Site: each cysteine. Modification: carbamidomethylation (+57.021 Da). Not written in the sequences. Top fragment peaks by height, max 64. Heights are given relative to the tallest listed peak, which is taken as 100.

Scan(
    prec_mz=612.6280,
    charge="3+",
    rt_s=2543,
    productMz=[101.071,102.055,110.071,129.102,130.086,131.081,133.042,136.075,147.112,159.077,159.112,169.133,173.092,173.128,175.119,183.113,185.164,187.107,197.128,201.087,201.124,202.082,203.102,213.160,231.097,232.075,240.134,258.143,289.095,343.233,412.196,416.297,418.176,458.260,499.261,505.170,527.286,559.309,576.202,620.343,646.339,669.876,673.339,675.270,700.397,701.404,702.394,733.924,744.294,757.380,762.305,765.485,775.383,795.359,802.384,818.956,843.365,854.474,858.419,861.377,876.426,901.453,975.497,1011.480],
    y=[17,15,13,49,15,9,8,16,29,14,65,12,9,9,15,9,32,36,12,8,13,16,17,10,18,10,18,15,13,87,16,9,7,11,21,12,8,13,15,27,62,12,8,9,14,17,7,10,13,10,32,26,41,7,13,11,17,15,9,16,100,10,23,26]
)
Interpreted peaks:
y1 147.112
y3 343.233
y4 458.260
y5 559.309
y6 646.339
y7 775.383
y8 876.426
y9 975.497
b2 187.107
b3 258.143
b4 418.176
b7 762.305
b8 861.377
y1-H2O 129.102
y1-NH3 130.086
y8-H2O 858.419
b3-H2O 240.134
b7-H2O 744.294
b8-H2O 843.365
a2 159.112
int PV-CO 169.133
int VT-CO 173.128
int VT-H2O 183.113
int PV 197.128
int VT 201.124
int TE-CO 203.102
int TE 231.097
int AC 232.075
int CQ 289.095
int CQTD 505.170
immonium Q 101.071
immonium E 102.055
immonium C(cam) 133.042
Call: SVACQTDVVTESTDPVK
Posterior probability: 99%
Precursor error: +0.2 ppm | Cleavages seen: 12 of 16 | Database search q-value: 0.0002 | Precursor neutral mass: 1834.862 Da | Order taken from the database: S1-V2, Q5-D7, P15-V16

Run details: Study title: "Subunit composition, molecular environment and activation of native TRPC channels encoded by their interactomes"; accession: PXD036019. Organisms in this study: Mus musculus and Rattus norvegicus. The sample: material: brain plasma membrane-enriched fraction; genotype: TRPC1 knockout; treatment: affinity purification with anti-TRPC1 antibodies (1A+1B); extract: solubilised in ComplexioLyte CL-91. Enzymatic digestion was performed using trypsin.